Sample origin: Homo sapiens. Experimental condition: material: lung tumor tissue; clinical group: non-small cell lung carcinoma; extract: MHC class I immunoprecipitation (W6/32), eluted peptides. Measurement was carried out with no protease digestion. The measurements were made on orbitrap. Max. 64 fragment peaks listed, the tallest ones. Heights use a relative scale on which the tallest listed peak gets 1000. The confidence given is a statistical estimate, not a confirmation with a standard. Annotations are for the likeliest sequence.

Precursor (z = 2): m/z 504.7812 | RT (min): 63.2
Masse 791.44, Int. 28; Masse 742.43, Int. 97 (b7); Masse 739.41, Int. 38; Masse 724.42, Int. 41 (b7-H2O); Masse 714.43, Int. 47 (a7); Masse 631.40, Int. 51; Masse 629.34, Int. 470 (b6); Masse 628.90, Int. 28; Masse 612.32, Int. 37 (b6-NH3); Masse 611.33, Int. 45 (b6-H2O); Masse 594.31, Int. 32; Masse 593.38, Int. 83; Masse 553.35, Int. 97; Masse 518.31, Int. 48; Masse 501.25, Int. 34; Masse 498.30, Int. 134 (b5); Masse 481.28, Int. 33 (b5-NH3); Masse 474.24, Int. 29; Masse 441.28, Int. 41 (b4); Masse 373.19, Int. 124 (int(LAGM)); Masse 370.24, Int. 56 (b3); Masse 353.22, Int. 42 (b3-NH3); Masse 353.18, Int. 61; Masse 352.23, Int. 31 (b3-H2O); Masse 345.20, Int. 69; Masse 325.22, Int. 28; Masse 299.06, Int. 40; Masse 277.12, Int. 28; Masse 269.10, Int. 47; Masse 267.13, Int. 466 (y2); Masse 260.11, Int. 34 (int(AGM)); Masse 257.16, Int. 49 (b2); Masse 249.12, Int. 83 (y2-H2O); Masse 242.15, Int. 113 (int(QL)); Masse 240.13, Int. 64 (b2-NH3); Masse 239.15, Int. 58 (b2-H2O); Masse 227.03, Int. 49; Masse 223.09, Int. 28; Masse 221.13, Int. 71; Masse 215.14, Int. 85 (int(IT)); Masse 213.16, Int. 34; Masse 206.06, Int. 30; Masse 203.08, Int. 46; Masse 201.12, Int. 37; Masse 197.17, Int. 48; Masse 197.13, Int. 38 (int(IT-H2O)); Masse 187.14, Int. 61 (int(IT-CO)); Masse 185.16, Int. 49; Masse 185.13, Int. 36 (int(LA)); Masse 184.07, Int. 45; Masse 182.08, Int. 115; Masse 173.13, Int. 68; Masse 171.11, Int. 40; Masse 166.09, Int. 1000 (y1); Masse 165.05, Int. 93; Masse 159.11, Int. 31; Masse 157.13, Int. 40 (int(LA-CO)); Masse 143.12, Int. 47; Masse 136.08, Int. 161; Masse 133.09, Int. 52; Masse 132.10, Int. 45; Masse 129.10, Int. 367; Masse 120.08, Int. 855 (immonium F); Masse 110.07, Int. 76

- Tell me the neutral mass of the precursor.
  Multiplying (m/z − 1.00728) by 2 gives a neutral mass of 1007.548 Da.

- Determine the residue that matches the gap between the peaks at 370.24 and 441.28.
  The spacing of 71.04 matches alanine (A), whose residue mass is 71.04.

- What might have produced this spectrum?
  KQLAGMITF
Confidence in the match: very strong, 99%
Close rivals: none

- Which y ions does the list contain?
  y1 and y2.

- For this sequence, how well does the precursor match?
  By calculation the m/z is 504.7810, which means an error of +0.5 ppm.